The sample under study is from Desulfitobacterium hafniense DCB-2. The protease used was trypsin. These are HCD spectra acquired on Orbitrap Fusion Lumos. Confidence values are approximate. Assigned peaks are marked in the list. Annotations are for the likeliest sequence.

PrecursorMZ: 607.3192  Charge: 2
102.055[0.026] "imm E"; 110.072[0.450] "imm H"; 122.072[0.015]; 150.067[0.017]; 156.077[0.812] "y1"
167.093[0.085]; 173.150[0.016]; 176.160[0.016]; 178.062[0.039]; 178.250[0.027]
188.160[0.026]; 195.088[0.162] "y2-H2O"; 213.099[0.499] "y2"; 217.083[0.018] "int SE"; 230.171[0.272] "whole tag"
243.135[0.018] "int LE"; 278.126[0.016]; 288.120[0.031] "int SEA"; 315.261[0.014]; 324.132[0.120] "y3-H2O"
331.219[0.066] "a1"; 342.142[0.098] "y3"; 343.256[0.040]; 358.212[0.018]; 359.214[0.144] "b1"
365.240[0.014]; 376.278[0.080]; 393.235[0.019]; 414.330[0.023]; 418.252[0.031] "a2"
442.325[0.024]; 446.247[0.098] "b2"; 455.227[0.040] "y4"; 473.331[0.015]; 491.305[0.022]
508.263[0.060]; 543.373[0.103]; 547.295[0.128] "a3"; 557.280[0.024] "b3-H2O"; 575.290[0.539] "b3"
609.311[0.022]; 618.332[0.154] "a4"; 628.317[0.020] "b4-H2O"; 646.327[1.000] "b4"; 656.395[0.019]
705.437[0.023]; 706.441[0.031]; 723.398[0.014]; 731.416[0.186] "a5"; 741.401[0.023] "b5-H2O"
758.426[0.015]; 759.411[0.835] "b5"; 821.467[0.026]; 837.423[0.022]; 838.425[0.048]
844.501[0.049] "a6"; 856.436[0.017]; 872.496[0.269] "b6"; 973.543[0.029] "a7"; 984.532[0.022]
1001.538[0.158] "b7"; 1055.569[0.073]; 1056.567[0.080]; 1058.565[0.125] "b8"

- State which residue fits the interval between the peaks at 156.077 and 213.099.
  The residue matching the gap of 57.022 is glycine (G), residue mass 57.021.

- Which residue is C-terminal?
  The residue is histidine (H).

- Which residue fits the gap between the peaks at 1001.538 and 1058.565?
  The difference is 57.027, which corresponds to glycine (G), residue mass 57.021.

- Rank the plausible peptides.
  (+229.16)-ESEALLEGH
Posterior probability: 99%